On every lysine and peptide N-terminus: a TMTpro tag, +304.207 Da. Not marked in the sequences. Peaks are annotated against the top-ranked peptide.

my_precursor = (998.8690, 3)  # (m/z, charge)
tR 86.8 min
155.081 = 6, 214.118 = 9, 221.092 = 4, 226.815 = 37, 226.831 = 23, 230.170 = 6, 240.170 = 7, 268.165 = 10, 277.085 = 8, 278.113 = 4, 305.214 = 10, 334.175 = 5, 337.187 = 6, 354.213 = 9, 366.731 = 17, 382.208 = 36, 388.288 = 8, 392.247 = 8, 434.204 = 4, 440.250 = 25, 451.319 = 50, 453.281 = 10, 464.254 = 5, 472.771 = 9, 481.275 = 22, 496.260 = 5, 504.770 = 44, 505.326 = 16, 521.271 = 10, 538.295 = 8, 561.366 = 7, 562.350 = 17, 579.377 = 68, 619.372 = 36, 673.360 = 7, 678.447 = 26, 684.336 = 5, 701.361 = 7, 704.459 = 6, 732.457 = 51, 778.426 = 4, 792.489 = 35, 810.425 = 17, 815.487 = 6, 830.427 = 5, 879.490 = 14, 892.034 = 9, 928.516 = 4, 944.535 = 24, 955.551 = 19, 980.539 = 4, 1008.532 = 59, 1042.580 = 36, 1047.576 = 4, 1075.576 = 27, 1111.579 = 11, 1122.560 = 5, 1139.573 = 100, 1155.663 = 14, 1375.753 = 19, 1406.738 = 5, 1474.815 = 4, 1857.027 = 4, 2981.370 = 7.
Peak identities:
155.081	int PG
214.118	int NV
221.092	int GY
268.165	int PGL
277.085	int M[Oxidation]E
278.113	int YN
305.214	tag ion
334.175	int GYL
382.208	int PGLN
392.247	b1
434.204	int NVGY
451.319	y1
481.275	int PGLNV
505.326	b2
538.295	int PGLNVG
561.366	y2-H2O
562.350	y2-NH3
579.377	y2
619.372	b3
678.447	y3
704.459	a4
732.457	b4
792.489	y4
879.490	b5
928.516	y14^2
944.535	b6-CH4SO
955.551	y5
980.539	a6
1008.532	b6
1042.580	y6
1075.576	b7-CH4SO
1111.579	a7
1122.560	b7-NH3
1139.573	b7
1155.663	y7
1375.753	y9
1406.738	b10
1474.815	y10
Putative IDs:
  SINLM[Oxidation]EMPGLNVGYLSYNVQK - firm, 99%
Modified residues: oxidation on M5
Molecular formula: C121[13C]14H218N28[15N]4O39S2
Calculated monoisotopic mass: 2993.5851 Da
Error: +0.0 ppm
Explained intensity: 73%
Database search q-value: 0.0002
Observed mass: 2993.585 Da

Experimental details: Peptides were produced with trypsin as the protease. The experiment used Orbitrap Fusion Lumos as its mass spectrometer.